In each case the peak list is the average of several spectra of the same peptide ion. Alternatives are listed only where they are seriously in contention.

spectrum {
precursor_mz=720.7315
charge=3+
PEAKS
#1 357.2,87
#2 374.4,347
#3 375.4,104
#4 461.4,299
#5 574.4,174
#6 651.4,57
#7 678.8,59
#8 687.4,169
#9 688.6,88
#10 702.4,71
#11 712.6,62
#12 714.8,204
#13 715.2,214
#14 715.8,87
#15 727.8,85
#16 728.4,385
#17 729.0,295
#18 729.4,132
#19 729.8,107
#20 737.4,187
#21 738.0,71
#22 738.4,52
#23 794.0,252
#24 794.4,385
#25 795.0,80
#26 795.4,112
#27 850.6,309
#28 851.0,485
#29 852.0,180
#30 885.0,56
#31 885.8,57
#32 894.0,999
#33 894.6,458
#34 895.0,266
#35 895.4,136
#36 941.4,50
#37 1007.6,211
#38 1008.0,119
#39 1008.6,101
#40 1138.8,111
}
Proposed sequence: LPTVLAEDEAVYTALISNIK
Confidence: strong
Modifications: none
Theoretical neutral mass: 2159.1726 Da
Assigned peaks:
ion	m/z
y3	374.4
y4	461.4
y5	574.4
y6	687.4
b11	1138.8
b12(2+)	651.4
b14(2+)	737.4
b15(2+)	794.4
b16(2+)	850.6
b17(2+)	894.0
b19(2+)	1007.6
b14-H2O(2+)	728.4
b17-H2O(2+)	885.0
parent-H2O(3+)	715.2
y3 iso1	375.4
y6 iso1	688.6

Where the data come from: Source organism: Danio rerio. Note that fragmentation was by CID. The fragment scans are low resolution (about ±0.5 m/z).